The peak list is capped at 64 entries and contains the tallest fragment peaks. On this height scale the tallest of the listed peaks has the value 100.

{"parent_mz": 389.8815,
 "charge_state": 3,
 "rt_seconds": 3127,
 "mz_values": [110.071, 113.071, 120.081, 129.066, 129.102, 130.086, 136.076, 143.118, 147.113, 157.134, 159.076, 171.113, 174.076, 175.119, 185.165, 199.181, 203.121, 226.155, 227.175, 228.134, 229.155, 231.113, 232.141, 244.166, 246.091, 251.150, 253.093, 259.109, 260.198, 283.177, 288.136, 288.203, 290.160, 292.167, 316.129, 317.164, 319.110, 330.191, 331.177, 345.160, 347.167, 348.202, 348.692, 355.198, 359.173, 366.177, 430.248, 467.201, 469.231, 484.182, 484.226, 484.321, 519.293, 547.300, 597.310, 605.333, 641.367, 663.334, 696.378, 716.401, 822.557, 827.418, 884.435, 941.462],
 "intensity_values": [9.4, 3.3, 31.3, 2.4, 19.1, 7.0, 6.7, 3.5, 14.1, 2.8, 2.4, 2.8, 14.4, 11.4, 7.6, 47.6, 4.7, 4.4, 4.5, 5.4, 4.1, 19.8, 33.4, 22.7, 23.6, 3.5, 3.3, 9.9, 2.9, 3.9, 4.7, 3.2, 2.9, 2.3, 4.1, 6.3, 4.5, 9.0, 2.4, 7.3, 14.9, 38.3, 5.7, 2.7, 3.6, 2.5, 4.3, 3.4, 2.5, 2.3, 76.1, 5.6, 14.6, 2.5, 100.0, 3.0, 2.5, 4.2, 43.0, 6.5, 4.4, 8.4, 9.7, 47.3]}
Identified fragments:
ion	m/z
immonium H	110.07
internal IG-CO	143.12
internal IG	171.11
y1	175.12
a2	199.18
b2	227.18
internal IGG	228.13
y2	232.14
internal GGM	246.09
internal LH	251.15
internal HD	253.09
internal GMV	288.14
internal GGMV	345.16
y3	347.17
y6^2+	348.69
internal IGGM	359.17
internal LHD	366.18
y4-NH3	467.20
y4	484.23
y5	597.31
y6	696.38
y7	827.42
y8	884.44
y9	941.46
Possible peptides: {"LIGGMVLHDGR": 0.99}
Monoisotopic mass: 1166.6230 Da; Bonds covered: 9 of 10; Neutral mass: 1166.623 Da; Specificity: one end was not made by the enzyme

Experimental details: Proteolysis was carried out with trypsin. What were the spectra measured on? Orbitrap Exploris 480.